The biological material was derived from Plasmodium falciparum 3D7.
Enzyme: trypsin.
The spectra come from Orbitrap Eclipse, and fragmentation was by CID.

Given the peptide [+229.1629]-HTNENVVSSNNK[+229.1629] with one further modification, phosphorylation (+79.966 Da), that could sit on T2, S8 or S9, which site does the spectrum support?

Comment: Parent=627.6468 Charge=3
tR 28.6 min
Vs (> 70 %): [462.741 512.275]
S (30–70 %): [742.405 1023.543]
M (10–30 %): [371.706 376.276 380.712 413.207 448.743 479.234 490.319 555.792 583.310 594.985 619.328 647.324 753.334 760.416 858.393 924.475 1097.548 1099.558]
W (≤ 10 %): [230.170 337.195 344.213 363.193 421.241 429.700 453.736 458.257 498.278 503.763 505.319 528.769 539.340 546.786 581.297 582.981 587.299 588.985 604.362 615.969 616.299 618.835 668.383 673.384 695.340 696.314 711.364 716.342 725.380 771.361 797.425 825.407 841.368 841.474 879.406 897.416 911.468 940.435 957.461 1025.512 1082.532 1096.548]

The modification lies on S9, hence [+229.1629]-HTNENVVSS[+79.9663]NNK[+229.1629]. S9 accounts for b8(2+) at 555.792 and y4 at 771.361, which S8 cannot do. Ion evidence (b6(2+) at 462.741, b7(2+) at 512.275 and b7 at 1023.543) fits S9, not T2.

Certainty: 0.99
Peak identities:
* 230.17 = tag ion
* 337.20 = y4-H3PO4(2+)
* 376.28 = y1
* 380.71 = y5-H3PO4(2+)
* 413.21 = b5(2+)
* 429.70 = y5(2+)
* 453.74 = b6-H2O(2+)
* 462.74 = b6(2+)
* 479.23 = y6(2+)
* 490.32 = y2
* 503.76 = b7-NH3(2+)
* 512.28 = b7(2+)
* 528.77 = y7(2+)
* 546.79 = b8-H2O(2+)
* 555.79 = b8(2+)
* 594.99 = precursor-H3PO4(3+)
* 604.36 = y3
* 647.32 = b10-H3PO4(2+)
* 673.38 = y4-H3PO4
* 696.31 = b10(2+)
* 711.36 = b4
* 753.33 = b11(2+)
* 760.42 = y5-H3PO4
* 771.36 = y4
* 825.41 = b5
* 841.37 = y5-NH3
* 858.39 = y5
* 924.48 = b6
* 940.44 = y6-NH3
* 957.46 = y6
* 1023.54 = b7